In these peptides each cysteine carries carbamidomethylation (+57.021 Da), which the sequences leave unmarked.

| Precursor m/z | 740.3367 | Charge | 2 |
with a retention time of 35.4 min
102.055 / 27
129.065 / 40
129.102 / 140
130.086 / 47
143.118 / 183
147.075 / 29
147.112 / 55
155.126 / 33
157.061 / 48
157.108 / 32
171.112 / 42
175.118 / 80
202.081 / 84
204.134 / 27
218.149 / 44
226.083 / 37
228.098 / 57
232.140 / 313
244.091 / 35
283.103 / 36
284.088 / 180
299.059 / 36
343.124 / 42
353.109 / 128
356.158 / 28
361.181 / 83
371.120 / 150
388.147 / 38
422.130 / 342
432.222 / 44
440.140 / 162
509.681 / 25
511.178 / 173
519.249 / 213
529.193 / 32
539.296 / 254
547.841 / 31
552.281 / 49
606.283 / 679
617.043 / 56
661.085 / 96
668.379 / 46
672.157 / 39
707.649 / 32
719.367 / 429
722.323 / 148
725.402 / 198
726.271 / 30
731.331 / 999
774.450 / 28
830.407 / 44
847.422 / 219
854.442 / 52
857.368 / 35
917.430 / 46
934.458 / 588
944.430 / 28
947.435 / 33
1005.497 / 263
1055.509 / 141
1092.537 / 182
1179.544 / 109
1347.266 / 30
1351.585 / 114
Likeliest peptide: QN[Deamidated]GSSASQISSAEGR
ID confidence: 99%
Not ruled out: none in contention
PTMs: deamidation on N2
Chemical formula: C56H94N20O27
Matched intensity: 62%
Bonds covered: 14 of 14
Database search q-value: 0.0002
Species: Mus musculus
Measured neutral mass: 1478.659 Da
Peak labels:
102.055 / 27 [imm(E)]
129.065 / 40 [?]
129.102 / 140 [?]
130.086 / 47 [?]
143.118 / 183 [?]
147.075 / 29 [?]
147.112 / 55 [?]
155.126 / 33 [?]
157.061 / 48 [?]
157.108 / 32 [y1-H2O+]
171.112 / 42 [?]
175.118 / 80 [y1+]
202.081 / 84 [?]
204.134 / 27 [?]
218.149 / 44 [?]
226.083 / 37 [b2-H2O+]
228.098 / 57 [?]
232.140 / 313 [y2+]
244.091 / 35 [b2+]
283.103 / 36 [b3-H2O+]
284.088 / 180 [b3-NH3+]
299.059 / 36 [?]
343.124 / 42 [?]
353.109 / 128 [?]
356.158 / 28 [?]
361.181 / 83 [y3+]
371.120 / 150 [b4-NH3+]
388.147 / 38 [b4+]
422.130 / 342 [?]
432.222 / 44 [y4+]
440.140 / 162 [?]
509.681 / 25 [?]
511.178 / 173 [?]
519.249 / 213 [y5+]
529.193 / 32 [b6-NH3+]
539.296 / 254 [?]
547.841 / 31 [?]
552.281 / 49 [?]
606.283 / 679 [y6+]
617.043 / 56 [?]
661.085 / 96 [?]
668.379 / 46 [?]
672.157 / 39 [?]
707.649 / 32 [?]
719.367 / 429 [y7+]
722.323 / 148 [?]
725.402 / 198 [?]
726.271 / 30 [?]
731.331 / 999 [precursor-H2O++]
774.450 / 28 [?]
830.407 / 44 [y8-NH3+]
847.422 / 219 [y8+]
854.442 / 52 [?]
857.368 / 35 [b9-NH3+]
917.430 / 46 [y9-NH3+]
934.458 / 588 [y9+]
944.430 / 28 [?]
947.435 / 33 [?]
1005.497 / 263 [y10+]
1055.509 / 141 [?]
1092.537 / 182 [y11+]
1179.544 / 109 [y12+]
1347.266 / 30 [?]
1351.585 / 114 [y14+]

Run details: The sample is from Mus musculus. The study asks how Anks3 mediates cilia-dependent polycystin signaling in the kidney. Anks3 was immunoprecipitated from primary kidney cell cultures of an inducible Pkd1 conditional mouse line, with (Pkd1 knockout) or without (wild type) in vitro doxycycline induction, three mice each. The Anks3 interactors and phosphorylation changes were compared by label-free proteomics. Experimental condition: strain: Pkd1 flox/flox; Pax8rtTA; TetOCre; material: primary kidney cell culture; extract: anti-Anks3 immunoprecipitate, 75 kDa gel band. Proteins were subjected to digestion with trypsin. Instrument = Q Exactive Plus.